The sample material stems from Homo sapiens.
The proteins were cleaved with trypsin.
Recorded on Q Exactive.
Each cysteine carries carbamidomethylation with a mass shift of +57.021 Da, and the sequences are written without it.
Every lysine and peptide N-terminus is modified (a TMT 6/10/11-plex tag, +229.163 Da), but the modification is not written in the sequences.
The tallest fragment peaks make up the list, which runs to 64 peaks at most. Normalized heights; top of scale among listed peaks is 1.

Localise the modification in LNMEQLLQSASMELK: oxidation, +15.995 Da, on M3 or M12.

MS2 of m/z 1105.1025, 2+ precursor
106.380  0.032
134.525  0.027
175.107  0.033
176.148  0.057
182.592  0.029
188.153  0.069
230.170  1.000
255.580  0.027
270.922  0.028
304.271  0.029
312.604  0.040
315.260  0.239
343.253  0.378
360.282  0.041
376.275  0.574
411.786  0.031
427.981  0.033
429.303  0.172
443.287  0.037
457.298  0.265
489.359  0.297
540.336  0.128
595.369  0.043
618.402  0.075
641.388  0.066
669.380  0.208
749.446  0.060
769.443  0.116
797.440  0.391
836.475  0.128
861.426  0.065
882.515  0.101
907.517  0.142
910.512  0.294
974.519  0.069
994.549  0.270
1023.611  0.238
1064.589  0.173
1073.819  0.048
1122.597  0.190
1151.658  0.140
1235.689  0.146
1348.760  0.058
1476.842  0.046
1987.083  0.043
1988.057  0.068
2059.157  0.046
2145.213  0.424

The modification is on M3: LNM(ox)EQLLQSASMELK. Looking at y7 at 994.549, y8 at 1122.597 and y9 at 1235.689, the match is with M3, not with M12.

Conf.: 99%
Matched peaks:
230.17  whole tag
315.26  a1
343.25  b1
376.28  y1
429.30  a2
457.30  b2
489.36  y2
540.34  b3-CH4SO
618.40  y3
669.38  b4-CH4SO
749.45  y4
797.44  b5-CH4SO
836.48  y5
861.43  b5
907.52  y6
974.52  b6
994.55  y7
1023.61  b7-CH4SO
1122.60  y8
1151.66  b8-CH4SO
1235.69  y9
1348.76  y10
1476.84  y11